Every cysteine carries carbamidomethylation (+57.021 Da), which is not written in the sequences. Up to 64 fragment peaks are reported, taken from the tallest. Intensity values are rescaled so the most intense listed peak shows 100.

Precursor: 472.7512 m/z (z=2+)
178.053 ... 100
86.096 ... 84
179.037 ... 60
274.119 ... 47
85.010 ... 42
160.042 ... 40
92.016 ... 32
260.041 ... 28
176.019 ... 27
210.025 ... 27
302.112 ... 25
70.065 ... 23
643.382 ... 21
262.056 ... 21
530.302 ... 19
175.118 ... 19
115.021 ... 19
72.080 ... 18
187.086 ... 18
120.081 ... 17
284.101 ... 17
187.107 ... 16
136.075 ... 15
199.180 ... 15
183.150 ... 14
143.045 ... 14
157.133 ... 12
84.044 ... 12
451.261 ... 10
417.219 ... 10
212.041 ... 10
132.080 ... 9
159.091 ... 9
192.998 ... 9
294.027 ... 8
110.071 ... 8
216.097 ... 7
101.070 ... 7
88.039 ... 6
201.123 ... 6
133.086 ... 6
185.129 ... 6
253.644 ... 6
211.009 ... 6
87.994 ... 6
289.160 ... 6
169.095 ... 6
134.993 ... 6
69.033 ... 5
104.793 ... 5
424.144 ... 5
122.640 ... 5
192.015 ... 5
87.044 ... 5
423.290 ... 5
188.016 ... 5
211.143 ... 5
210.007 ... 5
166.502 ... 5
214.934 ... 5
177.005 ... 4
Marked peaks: 175.118: y1, 289.160: y2, 417.219: y3, 530.302: y4, 643.382: y5, 302.112: b2, 284.101: b2-H2O, 88.039: a1, 274.119: a2, 84.044: imm Q-NH3, 86.096: imm L/I, 101.070: imm Q, 159.091: imm W
Proposed sequence: DWLLQNR [0.98]
Calculated mass: 943.4876 Da
Taxon: Mus musculus
Measured neutral mass: 943.488 Da
Order not shown by the fragments: D1-W2

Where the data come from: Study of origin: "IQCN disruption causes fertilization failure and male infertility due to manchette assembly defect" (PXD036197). Organism of origin: Mus musculus. Sample details: strain: C57BL/6J; material: testis; time: 8 weeks of age; extract: calmodulin immunoprecipitation eluate. Digestion enzyme: trypsin. The spectra were recorded on Q Exactive HF. Processing: isotope clusters collapsed and converted to charge 1; other peaks left as measured.